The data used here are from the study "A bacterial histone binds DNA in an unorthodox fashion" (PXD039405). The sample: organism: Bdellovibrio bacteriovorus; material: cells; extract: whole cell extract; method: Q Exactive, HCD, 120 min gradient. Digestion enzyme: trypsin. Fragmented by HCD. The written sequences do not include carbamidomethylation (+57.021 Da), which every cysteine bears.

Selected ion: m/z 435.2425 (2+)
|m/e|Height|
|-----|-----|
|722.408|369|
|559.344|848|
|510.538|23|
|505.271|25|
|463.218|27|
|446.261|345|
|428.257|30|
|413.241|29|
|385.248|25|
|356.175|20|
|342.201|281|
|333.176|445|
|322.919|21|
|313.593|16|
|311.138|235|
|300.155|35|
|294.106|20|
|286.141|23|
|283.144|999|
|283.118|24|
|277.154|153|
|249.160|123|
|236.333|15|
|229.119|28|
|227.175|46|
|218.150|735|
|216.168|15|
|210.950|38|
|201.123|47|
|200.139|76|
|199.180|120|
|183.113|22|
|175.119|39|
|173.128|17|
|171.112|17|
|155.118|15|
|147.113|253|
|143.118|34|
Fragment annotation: 147.113 = y1, 199.180 = internal LL-CO, 200.139 = y2-H2O, 201.123 = y2-NH3, 218.150 = y2, 227.175 = internal LL, 229.119 = internal LD, 249.160 = internal YL-CO, 277.154 = internal YL, 283.144 = a2, 300.155 = internal LDA, 311.138 = b2, 333.176 = y3, 342.201 = internal LLD, 413.241 = internal LLDA, 446.261 = y4, 559.344 = y5, 722.408 = y6
Best hit: FYLLDAK - 70% / FYLIDAK - 25%